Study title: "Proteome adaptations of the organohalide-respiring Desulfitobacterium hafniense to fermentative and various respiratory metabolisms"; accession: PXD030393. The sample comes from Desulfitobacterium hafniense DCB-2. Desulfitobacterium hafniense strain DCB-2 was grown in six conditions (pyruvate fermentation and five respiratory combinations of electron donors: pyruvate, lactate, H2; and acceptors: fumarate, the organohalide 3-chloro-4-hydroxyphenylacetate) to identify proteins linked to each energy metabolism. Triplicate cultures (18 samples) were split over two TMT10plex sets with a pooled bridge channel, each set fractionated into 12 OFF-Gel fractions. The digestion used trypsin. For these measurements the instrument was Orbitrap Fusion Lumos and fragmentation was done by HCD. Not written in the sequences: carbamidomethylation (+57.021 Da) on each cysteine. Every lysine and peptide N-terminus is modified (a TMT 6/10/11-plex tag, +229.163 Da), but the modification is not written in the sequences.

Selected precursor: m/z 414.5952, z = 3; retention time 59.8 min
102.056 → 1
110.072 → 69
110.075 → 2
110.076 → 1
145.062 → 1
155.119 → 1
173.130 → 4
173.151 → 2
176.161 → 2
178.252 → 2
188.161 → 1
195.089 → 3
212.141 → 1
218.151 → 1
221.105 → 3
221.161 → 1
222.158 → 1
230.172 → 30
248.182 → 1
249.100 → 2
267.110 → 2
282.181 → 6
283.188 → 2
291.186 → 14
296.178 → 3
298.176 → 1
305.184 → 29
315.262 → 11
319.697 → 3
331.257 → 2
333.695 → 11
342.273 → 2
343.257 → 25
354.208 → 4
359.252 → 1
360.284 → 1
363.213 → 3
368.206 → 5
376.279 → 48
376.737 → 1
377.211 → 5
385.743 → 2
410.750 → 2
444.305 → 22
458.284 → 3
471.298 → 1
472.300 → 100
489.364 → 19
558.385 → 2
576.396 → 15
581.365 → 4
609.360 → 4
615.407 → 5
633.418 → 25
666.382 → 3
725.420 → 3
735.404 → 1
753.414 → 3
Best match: LEHGSIK
P(correct): 99%
Other candidates: none
Modified residues: only the fixed ones | Calculated monoisotopic mass: 1240.7545 Da | Mass error: +7.4 ppm | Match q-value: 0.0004 | Protein: Transposase IS1634 family protein (Dhaf_1448, B8FNX6) | Position in protein: 357-363 | Precursor neutral mass: 1240.764 Da | Order taken from the database: none
Peak annotations: 102.056 is immonium E | 110.072 is immonium H | 145.062 is internal-GS | 195.089 is internal-HG | 230.172 is intact tag | 249.100 is internal-EH-H2O | 267.110 is internal-EH | 296.178 is b3-H2O²⁺ | 305.184 is b3²⁺ | 315.262 is a1 | 333.695 is b4²⁺ | 343.257 is b1 | 359.252 is y1-NH3 | 368.206 is b5-H2O²⁺ | 376.279 is y1 | 376.737 is y5-H2O²⁺ | 377.211 is b5²⁺ | 385.743 is y5²⁺ | 444.305 is a2 | 472.300 is b2 | 489.364 is y2 | 558.385 is y3-H2O | 576.396 is y3 | 581.365 is a3 | 609.360 is b3 | 615.407 is y4-H2O | 633.418 is y4 | 666.382 is b4 | 725.420 is a5 | 735.404 is b5-H2O | 753.414 is b5